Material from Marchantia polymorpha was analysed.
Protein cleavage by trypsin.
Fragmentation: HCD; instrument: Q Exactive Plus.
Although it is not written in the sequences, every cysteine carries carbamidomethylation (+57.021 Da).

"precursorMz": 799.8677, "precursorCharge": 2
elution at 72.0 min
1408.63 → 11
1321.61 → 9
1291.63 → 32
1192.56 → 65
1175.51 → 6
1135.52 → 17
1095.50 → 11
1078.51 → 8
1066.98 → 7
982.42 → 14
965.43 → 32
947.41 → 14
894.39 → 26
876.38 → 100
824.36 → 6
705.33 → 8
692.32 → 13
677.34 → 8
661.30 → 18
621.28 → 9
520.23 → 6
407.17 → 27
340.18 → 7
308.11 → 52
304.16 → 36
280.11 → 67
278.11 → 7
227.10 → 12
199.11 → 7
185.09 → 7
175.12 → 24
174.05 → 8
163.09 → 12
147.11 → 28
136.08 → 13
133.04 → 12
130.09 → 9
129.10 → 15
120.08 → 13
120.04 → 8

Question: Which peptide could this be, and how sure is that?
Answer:
1) CFVGGLAW[Oxidation]ATTDER (0.90)

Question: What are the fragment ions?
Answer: 120.08 (imm. F); 133.04 (a1); 175.12 (y1); 280.11 (a2); 304.16 (y2); 308.11 (b2); 407.17 (b3); 520.23 (y4); 621.28 (y5); 677.34 (a7); 692.32 (y6); 705.33 (b7); 876.38 (y7-H2O); 894.39 (y7); 947.41 (y8-H2O); 965.43 (y8); 1078.51 (y9); 1192.56 (y11); 1291.63 (y12)

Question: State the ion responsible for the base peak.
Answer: The identity of the m/z 876.38 peak is y7-H2O: the last 7 residues (WATTDER), charge 1+ after loss of water.